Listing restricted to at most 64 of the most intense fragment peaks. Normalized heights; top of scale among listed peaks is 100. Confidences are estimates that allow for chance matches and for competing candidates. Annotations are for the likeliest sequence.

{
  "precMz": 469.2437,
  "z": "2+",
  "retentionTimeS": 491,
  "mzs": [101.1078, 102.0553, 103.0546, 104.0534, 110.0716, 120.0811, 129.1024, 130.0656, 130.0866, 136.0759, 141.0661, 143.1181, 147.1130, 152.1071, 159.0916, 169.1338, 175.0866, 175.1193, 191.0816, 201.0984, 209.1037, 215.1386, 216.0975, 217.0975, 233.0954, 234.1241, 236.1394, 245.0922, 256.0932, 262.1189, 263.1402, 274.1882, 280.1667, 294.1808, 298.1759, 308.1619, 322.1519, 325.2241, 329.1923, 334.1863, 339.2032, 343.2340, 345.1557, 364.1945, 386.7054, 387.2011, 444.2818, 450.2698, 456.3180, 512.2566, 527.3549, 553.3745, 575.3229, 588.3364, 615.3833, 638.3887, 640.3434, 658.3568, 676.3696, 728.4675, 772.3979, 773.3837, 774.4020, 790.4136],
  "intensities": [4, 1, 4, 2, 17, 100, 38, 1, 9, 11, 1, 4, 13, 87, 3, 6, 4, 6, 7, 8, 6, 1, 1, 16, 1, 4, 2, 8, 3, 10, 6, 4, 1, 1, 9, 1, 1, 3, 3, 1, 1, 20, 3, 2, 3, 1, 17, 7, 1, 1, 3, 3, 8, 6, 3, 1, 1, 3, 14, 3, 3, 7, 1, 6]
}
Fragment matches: y1 (147.1130); y2 (343.2340); y3 (444.2818); y4 (575.3229); y5 (676.3696); y6 (790.4136); b2 (262.1189); y1-H2O (129.1024); y1-NH3 (130.0866); y2-H2O (325.2241); y5-H2O (658.3568); y6-H2O (772.3979); y6-NH3 (773.3837); y6-H2O++ (386.7054); y6-NH3++ (387.2011); b2-NH3 (245.0922); b3-H2O (345.1557); a2 (234.1241); internal-NT (216.0975); internal-TM (233.0954); internal-TK(+68.03)-H2O (280.1667); internal-TK(+68.03) (298.1759); imm(K) (101.1078); imm(M) (104.0534); imm(F) (120.0811)
Sequence: FNTMTK(+68.03)K - 99%
Organism: Escherichia coli; Measured neutral mass: 936.473 Da; Order not shown by the fragments: none

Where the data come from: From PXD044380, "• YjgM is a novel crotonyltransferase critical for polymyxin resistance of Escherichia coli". The sample analysed here came from Escherichia coli. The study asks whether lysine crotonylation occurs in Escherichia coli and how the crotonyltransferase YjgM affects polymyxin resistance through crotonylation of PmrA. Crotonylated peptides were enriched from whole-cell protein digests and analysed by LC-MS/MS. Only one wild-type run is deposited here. The sample: material: whole-cell protein; genotype: wild type; extract: crotonyl-lysine peptide enrichment. Digest: trypsin. Peptides were fragmented with HCD and the spectra were recorded on Q Exactive.